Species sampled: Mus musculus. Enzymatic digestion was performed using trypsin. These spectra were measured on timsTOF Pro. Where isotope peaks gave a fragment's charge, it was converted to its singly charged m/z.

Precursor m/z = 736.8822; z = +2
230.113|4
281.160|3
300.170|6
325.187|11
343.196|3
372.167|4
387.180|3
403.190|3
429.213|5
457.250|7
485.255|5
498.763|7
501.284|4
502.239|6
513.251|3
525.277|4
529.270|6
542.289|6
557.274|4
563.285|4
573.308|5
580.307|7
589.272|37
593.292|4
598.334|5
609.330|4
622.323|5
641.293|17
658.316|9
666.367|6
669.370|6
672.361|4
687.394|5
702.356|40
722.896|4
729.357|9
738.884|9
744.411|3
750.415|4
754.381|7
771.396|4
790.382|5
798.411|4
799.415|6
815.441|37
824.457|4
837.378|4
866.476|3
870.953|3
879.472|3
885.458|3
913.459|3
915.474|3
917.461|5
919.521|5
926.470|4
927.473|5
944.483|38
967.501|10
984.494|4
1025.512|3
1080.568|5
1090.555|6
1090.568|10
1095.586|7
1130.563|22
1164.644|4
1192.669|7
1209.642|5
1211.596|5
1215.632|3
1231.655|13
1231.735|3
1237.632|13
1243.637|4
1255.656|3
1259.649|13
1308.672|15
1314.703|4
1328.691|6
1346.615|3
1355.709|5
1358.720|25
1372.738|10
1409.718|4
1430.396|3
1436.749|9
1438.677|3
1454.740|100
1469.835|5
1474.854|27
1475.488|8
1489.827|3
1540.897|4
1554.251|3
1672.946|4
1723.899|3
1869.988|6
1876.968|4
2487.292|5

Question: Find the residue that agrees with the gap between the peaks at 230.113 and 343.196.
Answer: Spacing 113.083 -> leucine or isoleucine (L/I), residue mass 113.084.

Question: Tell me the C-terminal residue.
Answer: Glutamine, written Q.

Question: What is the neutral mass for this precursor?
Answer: Multiplying (m/z − 1.00728) by 2 gives a neutral mass of 1471.750 Da.

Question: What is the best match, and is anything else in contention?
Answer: QTLWELLSHFAQ, probability 99%

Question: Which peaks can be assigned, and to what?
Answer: 702.356 [y6], 944.483 [y8], 815.441 [y7], 589.272 [y5], 1130.563 [y9], 641.293 [b5-NH3], 1308.672 [b11-H2O], 1237.632 [b10-H2O], 325.187 [b3-H2O], 1090.568 [b9-H2O], 658.316 [b5], 754.381 [b6-NH3], 502.239 [y4], 529.270 [b4], 429.213 [int. LWE], 622.323 [y10++], 927.473 [y8-H2O isotope], 501.284 [a4], 372.167 [int. SHF], 926.470 [y8-H2O], 1243.637 [y10], 557.274 [y9-NH3++], 230.113 [b2], 771.396 [b6], 798.411 [y7-NH3], 1255.656 [b10], 343.196 [b3], 866.476 [b7-H2O]